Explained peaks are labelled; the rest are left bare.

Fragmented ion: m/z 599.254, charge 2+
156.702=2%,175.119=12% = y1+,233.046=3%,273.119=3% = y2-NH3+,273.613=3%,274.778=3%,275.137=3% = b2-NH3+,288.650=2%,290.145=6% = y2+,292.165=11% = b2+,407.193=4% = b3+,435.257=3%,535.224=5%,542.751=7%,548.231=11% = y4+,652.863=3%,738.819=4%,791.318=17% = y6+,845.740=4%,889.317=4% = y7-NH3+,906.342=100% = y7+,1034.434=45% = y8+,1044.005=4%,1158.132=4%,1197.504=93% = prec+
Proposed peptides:
#1 YKDQDEEDR, 0.99
Modifications: none
Bonds covered: 6 of 8
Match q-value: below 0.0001
Species: Homo sapiens
Measured neutral mass: 1196.493 Da

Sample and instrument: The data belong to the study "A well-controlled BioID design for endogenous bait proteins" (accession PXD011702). Origin (species): Homo sapiens. The study develops a BioID proximity-labelling design for endogenous p53 in which a T2A-BirA* module is knocked into the TP53 locus and a base editor converts T2A cleavage into a p53-BirA* fusion, giving isogenic control and bait populations. Endogenous-design samples are compared with forced overexpression of p53-BirA* and parental controls by label-free quantification after doxorubicin treatment, in biological triplicate. Conditions of this sample: strain: HCT116; material: cells; treatment: doxorubicin and biotin; dose: doxorubicin 1 µM; biotin 50 µM; time: 24 h; medium: McCoy's 5A with dialyzed FBS; extract: streptavidin enrichment of biotinylated proteins. Protease for the digest: trypsin. Acquisition instrument: Q Exactive. Fragment m/z values are singly charged equivalents where a charge could be assigned, and as recorded otherwise.